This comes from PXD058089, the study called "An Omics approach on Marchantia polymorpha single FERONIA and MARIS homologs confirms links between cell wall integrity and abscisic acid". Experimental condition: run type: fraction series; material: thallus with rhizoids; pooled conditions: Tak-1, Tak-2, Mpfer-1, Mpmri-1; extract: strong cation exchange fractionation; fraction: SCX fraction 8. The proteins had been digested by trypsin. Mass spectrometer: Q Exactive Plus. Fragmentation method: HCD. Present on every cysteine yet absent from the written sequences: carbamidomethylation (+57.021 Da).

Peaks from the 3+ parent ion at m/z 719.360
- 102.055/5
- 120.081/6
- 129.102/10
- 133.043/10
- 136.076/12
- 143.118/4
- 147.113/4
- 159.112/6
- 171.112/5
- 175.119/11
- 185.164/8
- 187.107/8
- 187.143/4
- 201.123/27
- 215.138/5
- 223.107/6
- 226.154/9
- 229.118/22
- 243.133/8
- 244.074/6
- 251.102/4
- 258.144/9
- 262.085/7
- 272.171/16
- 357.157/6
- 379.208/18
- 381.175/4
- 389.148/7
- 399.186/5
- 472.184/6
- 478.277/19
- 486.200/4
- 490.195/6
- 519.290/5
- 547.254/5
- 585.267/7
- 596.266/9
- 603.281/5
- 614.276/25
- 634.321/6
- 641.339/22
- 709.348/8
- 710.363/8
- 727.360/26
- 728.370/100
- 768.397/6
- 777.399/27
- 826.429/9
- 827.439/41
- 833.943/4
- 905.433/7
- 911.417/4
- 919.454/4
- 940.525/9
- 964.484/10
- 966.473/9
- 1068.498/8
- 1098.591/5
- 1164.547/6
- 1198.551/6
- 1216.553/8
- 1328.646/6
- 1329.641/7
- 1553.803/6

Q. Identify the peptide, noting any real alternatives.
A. VECTIPKDDGTLVSYVGFR
Match confidence: 0.99

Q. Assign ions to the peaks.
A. 102.055 (immonium E), 120.081 (immonium F), 133.043 (immonium C(cam)), 136.076 (immonium Y), 159.112 (internal VS-CO), 175.119 (y1), 187.107 (internal VS), 187.143 (internal TI-CO), 201.123 (a2), 215.138 (internal TI), 223.107 (internal SY-CO), 226.154 (internal PK), 229.118 (b2), 244.074 (internal CT-H2O), 251.102 (internal SY), 262.085 (internal CT), 379.208 (y3), 389.148 (b3), 472.184 (b4-H2O), 478.277 (y4), 490.195 (b4), 585.267 (b5-H2O), 603.281 (b5), 614.276 (internal PKDDGT), 641.339 (y5), 710.363 (y6-H2O), 728.370 (y6), 768.397 (y14-H2O^2), 777.399 (y14^2), 827.439 (y7), 833.943 (y15^2), 940.525 (y8), 964.484 (y17^2), 1098.591 (y10), 1216.553 (b11), 1328.646 (y12), 1329.641 (b12), 1553.803 (y14)

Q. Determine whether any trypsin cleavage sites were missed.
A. 1 (after K7).

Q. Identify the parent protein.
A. Glutamate dehydrogenase (AXG93_4080s1010, A0A176VW80), residues 37 to 55.

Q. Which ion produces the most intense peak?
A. The identity of the m/z 728.370 peak is y6: the last 6 residues (SYVGFR), charge 1+.